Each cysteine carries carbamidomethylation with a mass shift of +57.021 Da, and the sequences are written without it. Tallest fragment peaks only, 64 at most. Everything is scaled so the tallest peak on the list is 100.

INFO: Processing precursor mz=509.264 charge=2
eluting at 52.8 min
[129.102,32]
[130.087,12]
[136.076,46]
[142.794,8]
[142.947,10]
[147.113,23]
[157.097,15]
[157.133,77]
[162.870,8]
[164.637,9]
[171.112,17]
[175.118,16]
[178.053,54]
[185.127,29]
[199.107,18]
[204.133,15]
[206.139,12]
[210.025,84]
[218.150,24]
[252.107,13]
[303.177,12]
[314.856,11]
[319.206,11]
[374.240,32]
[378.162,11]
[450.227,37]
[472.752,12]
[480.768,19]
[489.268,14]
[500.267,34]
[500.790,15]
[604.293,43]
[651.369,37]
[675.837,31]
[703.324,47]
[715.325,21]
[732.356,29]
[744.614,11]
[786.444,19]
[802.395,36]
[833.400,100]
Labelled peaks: 147.113 -> y1; 218.150 -> y2; 374.240 -> y4; 489.268 -> y5; 604.293 -> y6; 732.356 -> y7; 833.400 -> y8; 185.127 -> b2; 129.102 -> y1-H2O; 130.087 -> y1-NH3; 715.325 -> y7-NH3; 157.133 -> a2
Likeliest peptide: ALTQDDGVAK 99%
PTMs: none
Neutral mass: 1016.513 Da
Residues whose order the peaks leave open: A1-L2, G7-V8

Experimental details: Protease: trypsin. Note that the data were acquired on Orbitrap Fusion with HCD fragmentation.